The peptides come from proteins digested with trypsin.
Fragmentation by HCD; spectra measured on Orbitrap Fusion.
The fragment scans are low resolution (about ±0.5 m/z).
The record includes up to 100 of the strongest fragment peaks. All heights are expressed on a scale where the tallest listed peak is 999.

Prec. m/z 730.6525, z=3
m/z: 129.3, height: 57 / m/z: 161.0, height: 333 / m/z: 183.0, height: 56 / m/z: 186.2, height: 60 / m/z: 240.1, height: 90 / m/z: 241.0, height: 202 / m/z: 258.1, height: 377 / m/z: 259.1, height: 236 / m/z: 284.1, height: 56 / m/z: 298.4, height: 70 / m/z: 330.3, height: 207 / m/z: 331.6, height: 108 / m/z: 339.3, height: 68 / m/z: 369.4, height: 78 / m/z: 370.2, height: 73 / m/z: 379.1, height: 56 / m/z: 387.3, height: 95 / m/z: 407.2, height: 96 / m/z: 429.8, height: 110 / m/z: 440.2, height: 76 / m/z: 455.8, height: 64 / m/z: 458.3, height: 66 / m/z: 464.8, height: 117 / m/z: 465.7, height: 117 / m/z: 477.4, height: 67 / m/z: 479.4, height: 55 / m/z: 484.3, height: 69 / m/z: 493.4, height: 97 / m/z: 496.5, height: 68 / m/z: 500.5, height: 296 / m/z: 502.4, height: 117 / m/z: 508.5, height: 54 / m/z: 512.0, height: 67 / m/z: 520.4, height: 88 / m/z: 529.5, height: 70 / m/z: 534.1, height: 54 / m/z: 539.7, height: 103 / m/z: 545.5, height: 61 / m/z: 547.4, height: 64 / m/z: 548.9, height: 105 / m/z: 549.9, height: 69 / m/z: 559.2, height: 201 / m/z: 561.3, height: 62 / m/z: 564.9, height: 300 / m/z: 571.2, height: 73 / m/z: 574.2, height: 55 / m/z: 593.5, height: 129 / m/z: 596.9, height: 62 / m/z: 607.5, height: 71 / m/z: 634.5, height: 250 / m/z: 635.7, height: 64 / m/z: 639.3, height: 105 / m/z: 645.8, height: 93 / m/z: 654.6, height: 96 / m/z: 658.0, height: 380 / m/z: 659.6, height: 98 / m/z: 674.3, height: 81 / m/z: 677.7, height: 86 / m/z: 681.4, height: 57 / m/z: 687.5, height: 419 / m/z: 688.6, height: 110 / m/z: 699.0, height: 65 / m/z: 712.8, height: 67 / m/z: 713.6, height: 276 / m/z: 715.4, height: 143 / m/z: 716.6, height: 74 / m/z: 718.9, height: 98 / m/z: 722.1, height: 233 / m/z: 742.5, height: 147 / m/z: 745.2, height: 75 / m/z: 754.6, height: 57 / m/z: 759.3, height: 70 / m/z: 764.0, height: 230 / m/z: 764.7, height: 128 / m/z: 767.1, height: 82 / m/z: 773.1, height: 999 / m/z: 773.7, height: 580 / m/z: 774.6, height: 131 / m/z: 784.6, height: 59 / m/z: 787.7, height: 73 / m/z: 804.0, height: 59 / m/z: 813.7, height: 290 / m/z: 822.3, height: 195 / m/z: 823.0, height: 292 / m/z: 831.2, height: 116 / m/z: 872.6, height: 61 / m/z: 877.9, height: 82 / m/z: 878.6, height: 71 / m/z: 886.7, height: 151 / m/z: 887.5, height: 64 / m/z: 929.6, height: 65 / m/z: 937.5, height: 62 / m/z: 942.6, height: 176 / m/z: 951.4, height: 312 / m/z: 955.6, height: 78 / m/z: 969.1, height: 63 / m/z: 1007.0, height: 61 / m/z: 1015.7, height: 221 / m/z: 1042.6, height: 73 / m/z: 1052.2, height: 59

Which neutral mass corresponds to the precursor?
Mass (neutral) 2188.936 Da, computed as (m/z − 1.00728) × 3.

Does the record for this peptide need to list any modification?
No reportable modification.

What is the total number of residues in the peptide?
It has 21 residues.

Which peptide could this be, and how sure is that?
RAKADAEADAEGEDDVQEEAA
Probability correct: 99%
Not ruled out: none

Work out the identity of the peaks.
129.3 a_1+; 161.0 y_2+; 339.3 b_3-NH3+; 464.8 b_9++; 500.5 b_10++; 547.4 y_5+; 548.9 b_16+++; 564.9 b_11++; 593.5 b_12++; 658.0 b_13++; 677.7 b_19+++; 715.4 b_14++; 742.5 b_7+; 764.0 b_15-H2O++; 773.1 b_15++; 813.7 b_8+ or b_16-H2O++; 886.7 b_17++; 1015.7 b_19++

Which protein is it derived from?
CarD family transcriptional regulator (BK022_12415, A0A1S1P0B5), residues 176 to 196.